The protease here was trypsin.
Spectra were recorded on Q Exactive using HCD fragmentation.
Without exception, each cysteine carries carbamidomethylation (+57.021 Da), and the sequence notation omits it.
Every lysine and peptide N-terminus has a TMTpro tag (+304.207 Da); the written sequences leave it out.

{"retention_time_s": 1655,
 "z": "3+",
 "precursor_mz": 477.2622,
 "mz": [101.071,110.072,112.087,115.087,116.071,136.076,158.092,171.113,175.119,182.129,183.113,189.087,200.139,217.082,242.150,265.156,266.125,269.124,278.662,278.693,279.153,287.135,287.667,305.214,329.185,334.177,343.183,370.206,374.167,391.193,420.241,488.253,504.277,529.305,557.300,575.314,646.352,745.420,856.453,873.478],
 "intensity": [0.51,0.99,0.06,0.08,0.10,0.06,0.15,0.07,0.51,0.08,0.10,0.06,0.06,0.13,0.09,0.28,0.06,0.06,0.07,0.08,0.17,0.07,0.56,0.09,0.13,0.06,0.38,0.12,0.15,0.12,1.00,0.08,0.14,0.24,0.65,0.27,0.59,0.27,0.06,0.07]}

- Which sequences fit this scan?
  DHQVAALSER, very high, 99%

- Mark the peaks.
  420.241  b1+
110.072  H immonium
557.300  b2+
646.352  y6+
175.119  y1+
101.071  Q immonium
343.183  b3++
575.314  y5+
745.420  y7+
529.305  a2+
279.153  b2++
158.092  y1-NH3+
374.167  y3-NH3+
504.277  y4+
217.082  int. SE
391.193  y3+
370.206  int. QVAA
305.214  intact tag
242.150  int. VAA
873.478  y8+
171.113  int. VA
287.135  y2-NH3+
856.453  y8-NH3+
189.087  int. SE-CO
112.087  R-NH3 immonium
334.177  b3-H2O++
266.125  int. HQ

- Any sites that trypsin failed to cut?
  Zero missed sites.